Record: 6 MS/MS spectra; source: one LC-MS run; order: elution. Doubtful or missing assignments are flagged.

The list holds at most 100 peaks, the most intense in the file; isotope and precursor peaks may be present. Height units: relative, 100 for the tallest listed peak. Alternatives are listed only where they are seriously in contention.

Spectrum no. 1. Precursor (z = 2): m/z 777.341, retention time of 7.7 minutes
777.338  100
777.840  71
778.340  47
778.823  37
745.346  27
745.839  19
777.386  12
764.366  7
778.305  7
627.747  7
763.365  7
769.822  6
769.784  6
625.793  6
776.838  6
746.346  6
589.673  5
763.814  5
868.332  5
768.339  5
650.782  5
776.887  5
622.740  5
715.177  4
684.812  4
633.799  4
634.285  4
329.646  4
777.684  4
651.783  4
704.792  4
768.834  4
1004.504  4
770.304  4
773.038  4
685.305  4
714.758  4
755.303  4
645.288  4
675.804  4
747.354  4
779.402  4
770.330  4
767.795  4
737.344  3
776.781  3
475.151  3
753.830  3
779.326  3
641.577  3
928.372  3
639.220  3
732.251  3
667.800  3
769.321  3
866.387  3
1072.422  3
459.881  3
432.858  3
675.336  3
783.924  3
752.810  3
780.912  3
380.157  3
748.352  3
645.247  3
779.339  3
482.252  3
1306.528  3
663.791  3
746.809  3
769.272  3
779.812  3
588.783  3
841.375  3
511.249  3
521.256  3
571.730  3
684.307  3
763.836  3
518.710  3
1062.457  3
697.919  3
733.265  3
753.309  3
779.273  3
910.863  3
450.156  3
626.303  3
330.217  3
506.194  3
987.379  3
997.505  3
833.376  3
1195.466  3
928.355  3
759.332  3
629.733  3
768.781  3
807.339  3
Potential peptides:
- GETM[+15.9949]DLQHGSSFTK - 0.90
Mods: oxidation on M4; Calculated mass: 1552.6828 Da; Share of listed intensity explained: 47%; Backbone bonds with an ion: 6 of 13; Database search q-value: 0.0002; Residues the ladder does not order: G1-E2, T3-D5, L6-Q7, G9-S10, S11-F12, T13-K14
Ion assignments: 482.252 y4 | 626.303 y6 | 645.247 b6-H2O | 675.804 y12-NH3++ | 684.307 y12++ | 684.812 y12++ iso1 | 745.346 y7-H2O | 746.346 y7-H2O iso1 | 747.354 y7-H2O iso2 | 748.352 y7-H2O iso3 | 763.365 y7 | 768.339 precursor-H2O++ | 768.834 precursor-H2O++ iso1 | 777.338 precursor++ | 777.840 precursor++ iso1 | 778.340 precursor++ iso2 | 928.372 b8 | 1004.504 y9 | 1072.422 b10 | 1306.528 b12

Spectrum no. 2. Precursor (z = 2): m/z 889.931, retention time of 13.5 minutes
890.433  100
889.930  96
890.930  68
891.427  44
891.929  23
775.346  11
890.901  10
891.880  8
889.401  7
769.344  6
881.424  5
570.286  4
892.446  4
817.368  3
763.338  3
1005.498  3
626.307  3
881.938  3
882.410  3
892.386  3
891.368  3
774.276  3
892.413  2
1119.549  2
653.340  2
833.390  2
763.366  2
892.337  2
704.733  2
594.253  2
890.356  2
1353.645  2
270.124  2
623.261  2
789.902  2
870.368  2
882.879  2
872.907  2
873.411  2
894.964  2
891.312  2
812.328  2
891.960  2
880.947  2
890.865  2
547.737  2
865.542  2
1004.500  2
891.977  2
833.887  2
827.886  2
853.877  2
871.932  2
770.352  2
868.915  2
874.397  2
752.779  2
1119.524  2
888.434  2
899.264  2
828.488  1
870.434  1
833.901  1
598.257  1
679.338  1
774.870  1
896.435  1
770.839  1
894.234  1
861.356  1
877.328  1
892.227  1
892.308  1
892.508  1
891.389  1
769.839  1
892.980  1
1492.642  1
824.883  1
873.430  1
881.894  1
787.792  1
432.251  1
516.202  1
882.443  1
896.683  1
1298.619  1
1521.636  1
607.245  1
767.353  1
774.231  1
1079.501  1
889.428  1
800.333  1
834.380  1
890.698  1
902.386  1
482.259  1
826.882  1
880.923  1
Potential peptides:
- LKGETMDLQHGSSFTK - 0.99
Mods: none; Calculated mass: 1777.8669 Da; Share of listed intensity explained: 45%; Backbone bonds with an ion: 7 of 15; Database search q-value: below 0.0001; Residues the ladder does not order: G3-M6, L8-Q9, G11-S12, S13-K16
Ion assignments: 482.259 y4 | 626.307 y6 | 763.366 y7 | 769.344 y14++ | 769.839 y14++ iso1 | 775.346 b7 | 824.883 y15-NH3++ | 833.390 y15++ | 833.887 y15++ iso1 | 870.434 b8-H2O | 874.397 y8-NH3 | 880.923 precursor-H2O++ | 881.424 precursor-NH3++ | 889.930 precursor++ | 890.433 precursor++ iso1 | 1004.500 y9 | 1119.549 y10

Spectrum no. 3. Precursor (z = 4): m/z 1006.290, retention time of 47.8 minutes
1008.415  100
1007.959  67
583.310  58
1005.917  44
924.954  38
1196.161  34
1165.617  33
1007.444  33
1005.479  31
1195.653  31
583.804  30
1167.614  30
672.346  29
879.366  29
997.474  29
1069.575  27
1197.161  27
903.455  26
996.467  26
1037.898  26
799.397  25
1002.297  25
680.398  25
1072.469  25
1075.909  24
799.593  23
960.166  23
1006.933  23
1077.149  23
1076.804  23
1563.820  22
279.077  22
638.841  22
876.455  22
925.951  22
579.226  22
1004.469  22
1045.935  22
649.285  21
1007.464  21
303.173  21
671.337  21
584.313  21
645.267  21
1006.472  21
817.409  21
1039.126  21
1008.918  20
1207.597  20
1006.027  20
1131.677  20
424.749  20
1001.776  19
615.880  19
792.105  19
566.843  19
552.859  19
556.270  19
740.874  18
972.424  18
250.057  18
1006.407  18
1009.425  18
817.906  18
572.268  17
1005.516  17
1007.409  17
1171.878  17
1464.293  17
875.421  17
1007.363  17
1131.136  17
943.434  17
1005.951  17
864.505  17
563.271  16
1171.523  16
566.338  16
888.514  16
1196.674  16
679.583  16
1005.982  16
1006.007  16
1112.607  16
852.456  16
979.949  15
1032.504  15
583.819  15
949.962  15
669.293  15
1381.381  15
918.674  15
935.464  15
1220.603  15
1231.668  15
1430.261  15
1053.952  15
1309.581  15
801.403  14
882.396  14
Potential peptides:
- ALVKPGAVQPGLVQPGVDQHGLVQPGADQPGLVQPGVDQR - 0.60
Ion assignments: 303.173 y2 | 556.270 y5-H2O | 566.338 b12++ | 566.843 b12++ iso1 | 583.310 y11++ | 615.880 b13++ | 638.841 y12-NH3++ | 671.337 y6 | 799.397 y7 | 817.409 y16++ | 817.906 y16++ iso1 | 864.505 b9 | 1001.776 precursor-H2O++++ | 1131.136 b23++ | 1131.677 b12 | 1165.617 y11

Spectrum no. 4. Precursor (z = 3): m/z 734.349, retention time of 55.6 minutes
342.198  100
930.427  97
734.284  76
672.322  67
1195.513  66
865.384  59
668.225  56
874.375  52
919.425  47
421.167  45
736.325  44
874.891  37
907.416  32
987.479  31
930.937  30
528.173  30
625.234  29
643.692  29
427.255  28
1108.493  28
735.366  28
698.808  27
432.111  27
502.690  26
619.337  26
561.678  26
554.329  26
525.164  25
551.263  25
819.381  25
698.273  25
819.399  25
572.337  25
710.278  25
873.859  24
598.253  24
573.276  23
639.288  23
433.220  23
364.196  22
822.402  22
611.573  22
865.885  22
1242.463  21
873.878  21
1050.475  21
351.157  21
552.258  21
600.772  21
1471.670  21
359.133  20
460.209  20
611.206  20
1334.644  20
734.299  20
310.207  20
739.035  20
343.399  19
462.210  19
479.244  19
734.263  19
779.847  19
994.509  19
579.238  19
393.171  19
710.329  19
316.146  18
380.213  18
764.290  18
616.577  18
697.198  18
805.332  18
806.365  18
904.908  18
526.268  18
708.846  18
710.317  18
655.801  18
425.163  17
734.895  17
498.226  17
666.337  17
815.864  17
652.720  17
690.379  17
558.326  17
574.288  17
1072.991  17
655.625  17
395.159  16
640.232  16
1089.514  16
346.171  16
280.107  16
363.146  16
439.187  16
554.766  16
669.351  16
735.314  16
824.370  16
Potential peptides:
- DLLLTSSYLSDSSFTGEHTK - 0.90
Mods: none; Calculated mass: 2200.0536 Da; Share of listed intensity explained: 25%; Backbone bonds with an ion: 8 of 19; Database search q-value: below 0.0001; Residues the ladder does not order: D1-L3, T5-S6, Y8-L9, D11-S13, T15-K20
Ion assignments: 316.146 internal-LSD | 342.198 b3 | 393.171 internal-SFTG | 598.253 y11++ | 672.322 y6 | 736.325 y13++ | 779.847 y14++ | 819.399 y7 | 865.384 y16-NH3++ | 865.885 y16-NH3++ iso1 | 873.878 y16++ | 930.427 y17++ | 930.937 y17++ iso1 | 1108.493 y10 | 1195.513 y11 | 1471.670 y13

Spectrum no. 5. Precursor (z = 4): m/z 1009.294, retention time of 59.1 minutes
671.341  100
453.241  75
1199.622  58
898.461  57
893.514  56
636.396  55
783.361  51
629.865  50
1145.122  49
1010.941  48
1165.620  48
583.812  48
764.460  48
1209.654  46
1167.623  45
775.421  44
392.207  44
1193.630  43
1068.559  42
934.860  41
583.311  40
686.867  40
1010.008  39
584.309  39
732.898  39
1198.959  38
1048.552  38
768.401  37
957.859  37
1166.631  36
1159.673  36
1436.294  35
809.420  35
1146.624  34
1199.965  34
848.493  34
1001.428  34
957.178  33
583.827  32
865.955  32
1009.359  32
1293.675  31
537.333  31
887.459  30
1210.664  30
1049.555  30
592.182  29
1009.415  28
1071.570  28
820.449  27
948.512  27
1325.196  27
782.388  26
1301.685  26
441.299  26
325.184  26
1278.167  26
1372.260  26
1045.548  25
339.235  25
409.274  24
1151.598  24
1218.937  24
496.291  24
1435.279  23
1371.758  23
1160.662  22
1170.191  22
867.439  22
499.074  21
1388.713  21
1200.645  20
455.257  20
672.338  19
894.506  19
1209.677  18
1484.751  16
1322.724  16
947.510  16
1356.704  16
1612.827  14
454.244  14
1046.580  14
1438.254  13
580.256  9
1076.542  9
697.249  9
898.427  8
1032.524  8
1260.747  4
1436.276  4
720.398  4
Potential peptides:
- VLVQPGAVQPGLVQPGVDQHGLVQPGAVQPGLVQPGVDQR - 0.90
Mods: none; Calculated mass: 4033.1861 Da; Share of listed intensity explained: 32%; Backbone bonds with an ion: 13 of 39; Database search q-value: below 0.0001; Residues the ladder does not order: V1-Q4, G6-V8, Q9-G11, Q14-V23, P25-V28, G31-L32, V33-Q34, P35-R40
Ion assignments: 325.184 internal-VQP | 453.241 internal-PGAVQ | 454.244 internal-PGAVQ iso1 | 537.333 b5 | 583.311 y11++ | 583.812 y11++ iso1 | 584.309 y11++ iso2 | 671.341 y6 | 672.338 y6 iso1 | 764.460 b8 | 809.420 y16++ | 898.461 y8 | 1046.580 b11 | 1068.559 y10 | 1145.122 b23++ | 1159.673 b12 | 1165.620 y11 | 1166.631 y11 iso1 | 1198.959 y36+++ | 1200.645 b24-NH3++ | 1293.675 y12 | 1388.713 y27++ | 1435.279 b29++ | 1438.254 y28++

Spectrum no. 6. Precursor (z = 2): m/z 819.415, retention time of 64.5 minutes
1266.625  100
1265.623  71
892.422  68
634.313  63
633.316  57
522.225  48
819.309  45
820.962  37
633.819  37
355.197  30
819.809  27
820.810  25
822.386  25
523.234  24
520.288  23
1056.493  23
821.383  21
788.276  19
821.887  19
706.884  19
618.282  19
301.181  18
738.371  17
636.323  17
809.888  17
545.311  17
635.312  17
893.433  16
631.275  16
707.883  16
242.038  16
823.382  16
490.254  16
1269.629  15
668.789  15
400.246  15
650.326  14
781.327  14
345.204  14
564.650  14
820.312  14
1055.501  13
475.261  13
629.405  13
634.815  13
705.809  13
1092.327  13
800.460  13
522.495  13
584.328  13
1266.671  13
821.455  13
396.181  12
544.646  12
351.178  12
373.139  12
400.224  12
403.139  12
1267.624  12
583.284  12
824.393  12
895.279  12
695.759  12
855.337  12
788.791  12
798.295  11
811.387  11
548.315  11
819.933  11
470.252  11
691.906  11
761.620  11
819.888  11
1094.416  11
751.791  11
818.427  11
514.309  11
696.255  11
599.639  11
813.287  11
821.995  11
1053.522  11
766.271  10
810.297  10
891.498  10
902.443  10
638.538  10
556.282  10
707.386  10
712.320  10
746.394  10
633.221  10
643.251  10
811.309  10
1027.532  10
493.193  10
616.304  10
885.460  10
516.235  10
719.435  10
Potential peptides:
- ASTLPLYAWINTC[+57.0215]K - 0.99
Mods: carbamidomethylation on C13; Calculated mass: 1636.8283 Da; Share of listed intensity explained: 28%; Backbone bonds with an ion: 5 of 13; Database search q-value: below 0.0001; Residues the ladder does not order: A1-L4, L6-Y7, W9-I10, N11-K14
Ion assignments: 355.197 b4-H2O | 470.252 b5 | 522.225 y4 | 618.282 y5-NH3 | 633.316 y10++ | 633.819 y10++ iso1 | 746.394 b7 | 821.383 y6 | 892.422 y7 | 893.433 y7 iso1 | 1265.623 y10 | 1266.625 y10 iso1 | 1267.624 y10 iso2

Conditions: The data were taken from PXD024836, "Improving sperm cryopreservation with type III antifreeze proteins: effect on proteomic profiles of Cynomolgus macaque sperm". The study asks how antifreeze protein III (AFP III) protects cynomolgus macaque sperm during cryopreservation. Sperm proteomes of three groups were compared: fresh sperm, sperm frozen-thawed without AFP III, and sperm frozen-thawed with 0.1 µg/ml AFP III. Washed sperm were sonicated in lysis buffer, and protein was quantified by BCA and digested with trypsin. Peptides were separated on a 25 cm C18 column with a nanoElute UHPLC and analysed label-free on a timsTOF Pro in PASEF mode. Conditions of this sample: organism: Macaca fascicularis; material: sperm. Digestion protease: trypsin. Recorded on timsTOF Pro.